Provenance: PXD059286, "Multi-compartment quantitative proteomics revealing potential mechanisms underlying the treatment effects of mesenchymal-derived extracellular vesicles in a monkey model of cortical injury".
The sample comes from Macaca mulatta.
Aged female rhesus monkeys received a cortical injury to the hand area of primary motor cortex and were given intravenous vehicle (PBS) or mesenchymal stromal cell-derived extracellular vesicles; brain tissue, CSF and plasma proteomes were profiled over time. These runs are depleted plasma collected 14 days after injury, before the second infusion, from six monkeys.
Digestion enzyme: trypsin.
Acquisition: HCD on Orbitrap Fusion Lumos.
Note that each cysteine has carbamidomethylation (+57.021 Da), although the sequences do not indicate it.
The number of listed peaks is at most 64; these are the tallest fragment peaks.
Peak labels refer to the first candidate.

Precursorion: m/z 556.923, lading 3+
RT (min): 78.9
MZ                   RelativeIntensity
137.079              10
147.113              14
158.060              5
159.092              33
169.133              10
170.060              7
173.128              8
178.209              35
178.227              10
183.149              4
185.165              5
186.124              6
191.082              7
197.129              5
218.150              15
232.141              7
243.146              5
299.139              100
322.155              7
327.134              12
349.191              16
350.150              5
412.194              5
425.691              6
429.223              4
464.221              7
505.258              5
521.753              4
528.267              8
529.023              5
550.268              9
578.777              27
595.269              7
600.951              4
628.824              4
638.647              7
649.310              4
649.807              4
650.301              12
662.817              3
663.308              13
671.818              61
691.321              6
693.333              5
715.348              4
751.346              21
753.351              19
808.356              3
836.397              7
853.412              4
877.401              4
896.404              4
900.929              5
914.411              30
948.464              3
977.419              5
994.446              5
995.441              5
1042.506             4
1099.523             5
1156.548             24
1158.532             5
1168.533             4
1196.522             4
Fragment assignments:
y1 +K	147.113
y2 +A	218.150
y3 +M	349.191
y4 +D	464.221
y5 +W	650.301
y6 +T	751.346
y7 +Y	914.411
y8 +K	1042.506
y8++	521.753
y9 +G	1099.523
y9++	550.268
y10 +G	1156.548
y10++	578.777
y11++ +W	671.818
y12++ +Y	753.351
b2 +YY	327.134
y7-H2O	896.404
y11-H2O++	662.817
y11-NH3++	663.308
a2	299.139
int. GK	186.124
int. GGK	243.146
int. YW-CO	322.155
int. YW	350.150
int. WGGK	429.223
imm. W	159.092
Best candidate: YYWGGKYTWDMAK (confidence 0.99)
Mods: none
Chemical formula: C81H105N17O20S
Monoisotopic mass: 1667.7442 Da
Measured neutral mass: 1667.747 Da